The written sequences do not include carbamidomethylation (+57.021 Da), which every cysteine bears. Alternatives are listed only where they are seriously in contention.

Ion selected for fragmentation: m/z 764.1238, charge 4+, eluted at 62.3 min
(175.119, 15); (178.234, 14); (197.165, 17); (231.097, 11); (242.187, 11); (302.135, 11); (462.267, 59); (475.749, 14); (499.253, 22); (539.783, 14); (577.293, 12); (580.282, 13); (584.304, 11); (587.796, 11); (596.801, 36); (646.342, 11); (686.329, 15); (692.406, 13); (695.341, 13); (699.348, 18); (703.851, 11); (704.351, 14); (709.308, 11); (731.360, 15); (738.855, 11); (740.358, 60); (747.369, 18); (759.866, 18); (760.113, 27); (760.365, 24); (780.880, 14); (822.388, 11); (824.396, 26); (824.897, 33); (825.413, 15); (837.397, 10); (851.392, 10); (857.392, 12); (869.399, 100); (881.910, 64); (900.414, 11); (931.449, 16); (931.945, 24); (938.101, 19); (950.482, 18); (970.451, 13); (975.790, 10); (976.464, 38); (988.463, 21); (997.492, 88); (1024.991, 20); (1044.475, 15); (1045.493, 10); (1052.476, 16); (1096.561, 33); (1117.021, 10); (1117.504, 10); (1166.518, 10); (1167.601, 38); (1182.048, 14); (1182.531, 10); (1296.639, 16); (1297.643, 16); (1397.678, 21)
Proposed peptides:
  KLLEAHEEQNVDSYTEAVKEYDSISR (99%)
Modifications: none
Theoretical neutral mass: 3052.4625 Da
Error: +1.2 ppm
Share of listed intensity explained: 82%
Protein: Alpha-soluble NSF attachment protein (Napa, Q9DB05)
Taxon: Mus musculus
Observed mass: 3052.466 Da
Residues the ladder does not order: A5-H6, S23-S25
Assignments:
y_7: 869.399
y_8: 997.492
y_15 2+: 881.910
y_6: 740.358
y_4: 462.267
y_10: 1167.601
b_10 2+: 596.801
y_9: 1096.561
y_14 2+ M+1: 824.897
precursor-NH3 4+ M+1: 760.113
y_14 2+: 824.396
precursor-NH3 4+ M+2: 760.365
y_16 2+ M+1: 931.945
y_8 2+: 499.253
y_17 2+: 988.463
y_12: 1397.678
y_24 3+: 938.101
y_12 2+: 699.348
precursor-NH3 4+: 759.866
b_8: 950.482
b_13 2+: 747.369
y_11 M+1: 1297.643
y_16 2+: 931.449
y_11: 1296.639
y_1: 175.119
b_18 3+: 686.329
y_13 2+: 780.880
b_12 2+ M+1: 704.351
b_8 2+: 475.749
b_9 2+: 539.783
b_6: 692.406
b_17-H2O 2+: 970.451
b_12-NH3 2+: 695.341
y_5: 577.293
y_22 3+: 857.392
b_13-NH3 2+: 738.855
internal TE: 231.097
b_11 2+: 646.342
b_10-H2O 2+: 587.796
y_23 3+: 900.414
b_12 2+: 703.851
y_10 2+: 584.304
internal VDS: 302.135
b_2: 242.187
y_7-H2O: 851.392
y_25 3+: 975.790
y_19 2+: 1117.021

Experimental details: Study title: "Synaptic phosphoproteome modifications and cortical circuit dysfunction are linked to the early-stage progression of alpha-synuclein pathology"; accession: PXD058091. Sampled organism(s): Mus musculus. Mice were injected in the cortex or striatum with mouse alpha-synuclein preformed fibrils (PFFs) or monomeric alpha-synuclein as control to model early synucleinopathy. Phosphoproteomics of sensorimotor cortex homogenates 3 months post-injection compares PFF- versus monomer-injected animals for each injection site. Conditions of this sample: strain: C57; material: sensorimotor cortex homogenate; treatment: alpha-synuclein preformed fibrils; time: 3 months post-injection; extract: phosphopeptide enrichment (PolyMAC). Protease: trypsin. Instrument used: Orbitrap Fusion Lumos. Fragmentation used: HCD.